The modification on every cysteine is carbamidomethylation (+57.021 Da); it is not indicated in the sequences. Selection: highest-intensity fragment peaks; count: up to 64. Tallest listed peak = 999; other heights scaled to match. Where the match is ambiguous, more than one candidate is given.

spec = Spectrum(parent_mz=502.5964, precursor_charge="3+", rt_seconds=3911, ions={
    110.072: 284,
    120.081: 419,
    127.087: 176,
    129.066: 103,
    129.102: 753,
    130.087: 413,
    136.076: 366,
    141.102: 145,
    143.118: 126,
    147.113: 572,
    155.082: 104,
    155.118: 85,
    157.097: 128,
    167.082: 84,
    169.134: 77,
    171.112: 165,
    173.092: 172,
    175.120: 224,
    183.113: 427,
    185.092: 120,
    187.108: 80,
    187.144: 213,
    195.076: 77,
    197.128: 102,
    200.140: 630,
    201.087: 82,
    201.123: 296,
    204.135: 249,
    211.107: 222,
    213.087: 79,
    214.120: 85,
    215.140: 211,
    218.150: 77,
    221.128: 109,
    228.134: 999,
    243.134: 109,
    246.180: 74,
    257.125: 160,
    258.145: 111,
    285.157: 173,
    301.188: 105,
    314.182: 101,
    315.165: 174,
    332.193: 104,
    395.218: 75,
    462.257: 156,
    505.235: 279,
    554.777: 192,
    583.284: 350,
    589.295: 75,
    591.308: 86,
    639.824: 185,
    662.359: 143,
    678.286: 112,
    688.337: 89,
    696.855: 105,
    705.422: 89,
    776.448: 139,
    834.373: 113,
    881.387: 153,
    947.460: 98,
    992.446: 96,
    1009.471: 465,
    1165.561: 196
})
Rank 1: INLGVGAYRDDQGK, probability 99%
Molecular formula: C64H104N20O22 | Calculated mass: 1504.7634 Da | Precursor mass error: +2.6 ppm | Intensity explained: 57% | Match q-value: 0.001
Peak identities:
GA internal 129.066
y1-H2O 129.102
y1-NH3 130.087
immonium Y 136.076
LG-CO internal 143.118
y1 147.113
GV internal 157.097
LG internal 171.112
y2-NH3 187.108
a2 200.140
y2 204.135
b2-NH3 211.107
GVG internal 214.120
b2 228.134
NLG internal 285.157
y3-H2O 314.182
y3-NH3 315.165
y3 332.193
y9²⁺ 505.235
y10²⁺ 554.777
y11²⁺ 583.284
y12²⁺ 639.824
y13-NH3²⁺ 688.337
y9-NH3 992.446
y9 1009.471
y11 1165.561

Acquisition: Species in the dataset: Caenorhabditis elegans and Homo sapiens. Protease for the digest: trypsin. Instrument and fragmentation method: Q Exactive HF, HCD.